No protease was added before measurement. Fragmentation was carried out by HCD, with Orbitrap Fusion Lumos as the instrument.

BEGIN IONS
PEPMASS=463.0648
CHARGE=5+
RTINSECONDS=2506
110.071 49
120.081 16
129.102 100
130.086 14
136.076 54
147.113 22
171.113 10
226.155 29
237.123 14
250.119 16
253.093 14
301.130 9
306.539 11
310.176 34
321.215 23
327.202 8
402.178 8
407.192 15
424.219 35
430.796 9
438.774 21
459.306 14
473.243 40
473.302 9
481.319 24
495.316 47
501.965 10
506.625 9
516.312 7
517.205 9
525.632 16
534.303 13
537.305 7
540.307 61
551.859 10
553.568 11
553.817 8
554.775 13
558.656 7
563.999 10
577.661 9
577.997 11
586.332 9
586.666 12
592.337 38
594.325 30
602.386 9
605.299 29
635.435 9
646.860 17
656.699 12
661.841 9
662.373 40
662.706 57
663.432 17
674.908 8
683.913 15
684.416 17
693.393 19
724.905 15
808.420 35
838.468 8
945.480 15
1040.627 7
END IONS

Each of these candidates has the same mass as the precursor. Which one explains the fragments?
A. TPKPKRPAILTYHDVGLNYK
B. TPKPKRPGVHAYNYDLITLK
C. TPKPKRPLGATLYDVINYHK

A, that is, TPKPKRPAILTYHDVGLNYK. For the b and y ions, the match counts are 22 for A, 3 for B and 3 for C.

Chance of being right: 0.99
Peak identities: y1 (147.113), y2 (310.176), y3 (424.219), y4 (537.305), y5 (594.325), y6 (693.393), y7 (808.420), y8 (945.480), y8++ (473.243), y9++ (554.775), y10++ (605.299), y11++ (661.841), y17+++ (662.373), b3 (327.202), b8++ (438.774), b9++ (495.316), b10++ (551.859), b11++ (602.386), b12++ (683.913), b13+++ (501.965), b14+++ (540.307), b16+++ (592.337), y1-H2O (129.102), y1-NH3 (130.086), y3-NH3 (407.192), b12-H2O++ (674.908), a2 (171.113), int PK (226.155), int HD (253.093), int YH (301.130), int TYH (402.178), int TYHD (517.205), int PKRPAI (663.432), Imm-H (110.071), Imm-Y (136.076), y17+++ 13C (662.706), b12++ 13C (684.416)